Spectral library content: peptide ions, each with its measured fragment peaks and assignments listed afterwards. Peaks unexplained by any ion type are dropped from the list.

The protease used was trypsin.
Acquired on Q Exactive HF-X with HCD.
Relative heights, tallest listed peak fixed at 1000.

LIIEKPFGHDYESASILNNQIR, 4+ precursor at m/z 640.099
136.077/94 (imm(Y))
175.121/304 (y1)
199.183/421 (a2)
227.178/339 (b2)
288.207/124 (y2)
340.266/64 (b3)
379.224/69 (y6++)
416.267/94 (y3)
469.309/76 (b4)
530.312/310 (y4)
627.328/180 (y5-NH3)
644.356/1000 (y5)
721.880/131 (b12++)
740.416/177 (y6-NH3)
756.388/82 (b13-H2O++)
757.441/463 (y6)
765.394/114 (b13++)
791.908/112 (b14-H2O++)
800.915/100 (b14++)
835.426/506 (b15-H2O++)
844.432/249 (b15++)
891.970/50 (b16-H2O++)
892.473/64 (b16-H2O++ iso1)
Confidence in the match: 99%

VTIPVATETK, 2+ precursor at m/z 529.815
102.057/62 (imm(E))
129.104/230 (y1-H2O)
130.088/108 (y1-NH3)
147.115/193 (y1)
173.131/234 (a2)
183.115/258 (b2-H2O)
201.126/273 (b2)
248.164/169 (y2)
296.201/198 (b3-H2O)
373.215/389 (y7++)
478.254/76 (y4)
498.263/80 (internal PVATE)
549.296/183 (y5)
648.366/98 (y6)
727.407/55 (y7-H2O)
745.419/1000 (y7)
858.503/99 (y8)
Confidence in the match: 99%

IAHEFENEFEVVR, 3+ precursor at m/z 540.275
102.057/363 (imm(E))
110.073/130 (imm(H))
120.083/946 (imm(F))
158.095/45 (y1-NH3)
175.121/324 (y1)
209.106/69 (internal AH)
226.085/76 (internal EN-H2O)
244.096/75 (internal EN)
249.127/86 (internal EF-CO)
257.164/93 (y2-NH3)
259.112/36 (internal EF-H2O)
267.113/68 (internal HE)
274.191/213 (y2)
277.121/99 (internal EF)
322.191/150 (b3)
325.191/49 (y5++)
338.151/72 (internal AHE)
373.260/578 (y3)
421.203/34 (b7++)
451.236/162 (b4)
477.211/39 (b8-NH3++)
484.294/190 (y4-H2O)
485.220/36 (internal AHEF)
502.305/1000 (y4)
543.227/33 (internal HEFE)
570.310/48 (a5)
598.305/115 (b5)
649.375/635 (y5)
727.349/156 (b6)
760.413/55 (y6-H2O)
778.421/77 (y6)
824.365/41 (b7-NH3)
841.395/153 (b7)
892.462/35 (y7)
953.412/60 (b8-NH3)
970.439/189 (b8)
Confidence in the match: 99%

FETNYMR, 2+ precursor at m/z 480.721
102.057/112 (imm(E))
120.083/1000 (imm(F))
136.078/462 (imm(Y))
175.122/190 (y1)
216.100/32 (internal TN)
249.127/425 (a2)
277.122/152 (b2)
306.164/58 (y2)
452.202/30 (y3-NH3)
469.230/81 (y3)
566.248/34 (y4-NH3)
583.269/121 (y4)
667.297/27 (y5-NH3)
684.322/669 (y5)
795.350/87 (y6-H2O)
813.361/190 (y6)
Confidence in the match: 99%

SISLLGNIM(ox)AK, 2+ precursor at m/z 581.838
104.055/28 (imm(M))
129.104/113 (y1-H2O)
130.088/21 (y1-NH3)
147.115/35 (y1)
173.131/1000 (a2)
199.183/47 (internal LL-CO)
201.126/400 (b2)
218.153/31 (y2)
227.178/20 (internal LL)
270.148/235 (b3-H2O)
285.159/34 (internal LGN)
288.159/173 (b3)
296.201/24 (internal ISL-H2O)
301.190/24 (y3-CH4SO)
314.212/28 (internal ISL)
365.186/94 (y3)
381.718/27 (y7++)
383.234/170 (b4-H2O)
401.246/50 (b4)
432.197/25 (internal GNIM(ox))
478.272/44 (y4)
585.343/175 (y6-CH4SO)
592.321/42 (y5)
649.342/421 (y6)
698.429/116 (y7-CH4SO)
762.428/266 (y7)
875.515/69 (y8)
898.547/166 (y9-CH4SO)
962.547/253 (y9)
Confidence in the match: 99%